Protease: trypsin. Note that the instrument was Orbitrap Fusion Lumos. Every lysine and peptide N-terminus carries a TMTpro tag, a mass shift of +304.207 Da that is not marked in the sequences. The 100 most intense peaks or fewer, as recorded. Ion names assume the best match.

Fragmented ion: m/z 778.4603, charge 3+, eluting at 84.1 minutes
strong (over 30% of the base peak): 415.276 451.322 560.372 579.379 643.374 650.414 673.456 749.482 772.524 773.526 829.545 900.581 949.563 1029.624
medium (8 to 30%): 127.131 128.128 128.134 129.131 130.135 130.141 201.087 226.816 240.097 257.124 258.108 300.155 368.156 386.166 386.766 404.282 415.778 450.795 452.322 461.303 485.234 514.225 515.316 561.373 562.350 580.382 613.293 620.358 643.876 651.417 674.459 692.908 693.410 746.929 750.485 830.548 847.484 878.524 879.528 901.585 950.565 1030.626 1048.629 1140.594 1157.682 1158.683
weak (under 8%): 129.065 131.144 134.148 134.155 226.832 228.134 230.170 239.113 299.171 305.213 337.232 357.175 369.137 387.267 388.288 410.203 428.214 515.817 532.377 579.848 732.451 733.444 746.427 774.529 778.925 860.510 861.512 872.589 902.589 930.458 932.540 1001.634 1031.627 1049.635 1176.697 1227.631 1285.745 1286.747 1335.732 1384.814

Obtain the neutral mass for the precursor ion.
Result 2332.359 Da; calc: (m/z − 1.00728) × 3.

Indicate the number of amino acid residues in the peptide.
It has 17 residues.

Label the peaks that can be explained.
127.13 [tag reporter]; 128.13 [tag reporter]; 128.13 [tag reporter]; 129.07 [GA internal]; 129.13 [tag reporter]; 130.14 [tag reporter]; 130.14 [tag reporter]; 131.14 [tag reporter]; 134.15 [tag reporter]; 134.16 [tag reporter]; 201.09 [AE internal]; 228.13 [QV internal]; 240.10 [EQ-H2O internal]; 257.12 [QQ internal]; 258.11 [EQ internal]; 299.17 [QVA internal]; 300.16 [VAE internal]; 305.21 [whole tag]; 357.18 [VGAE internal]; 368.16 [EQQ-H2O internal]; 386.17 [EQQ internal]; 404.28 [b1]; 428.21 [QVAE internal]; 451.32 [y1]; 452.32 [y1+i]; 461.30 [b2]; 485.23 [EQQV internal]; 532.38 [a3]; 560.37 [b3]; 561.37 [b3+i]; 562.35 [y2-NH3]; 579.38 [y2]; 579.85 [y8-H2O^2]; 580.38 [y2+i]; 650.41 [y3]; 651.42 [y3+i]; 673.46 [b4]; 674.46 [b4+i]; 732.45 [y4-NH3]; 749.48 [y4]; 750.49 [y4+i]; 772.52 [b5]; 773.53 [b5+i]; 774.53 [b5+2i]; 829.55 [b6]; 830.55 [b6+i]; 860.51 [y5-H2O]; 861.51 [y5-H2O+i]; 872.59 [a7]; 878.52 [y5]; 879.53 [y5+i]; 900.58 [b7]; 901.59 [b7+i]; 902.59 [b7+2i]; 932.54 [y6-NH3]; 949.56 [y6]; 950.57 [y6+i]; 1001.63 [a8]; 1029.62 [b8]; 1030.63 [b8+i]; 1031.63 [b8+2i]; 1048.63 [y7]; 1049.64 [y7+i]; 1157.68 [b9]; 1158.68 [b9+i]; 1176.70 [y8]; 1285.75 [b10]; 1286.75 [b10+i]; 1384.81 [b11]

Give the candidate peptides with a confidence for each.
VGVIVGAEQQVAEVAQK
Certainty: 99%

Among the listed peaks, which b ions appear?
b1, b2, b3, b4, b5, b6, b7, b8, b9, b10 and b11.

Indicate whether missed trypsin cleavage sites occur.
Missed sites: 0.

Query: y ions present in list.
y1, y2, y3, y4, y5, y6, y7 and y8.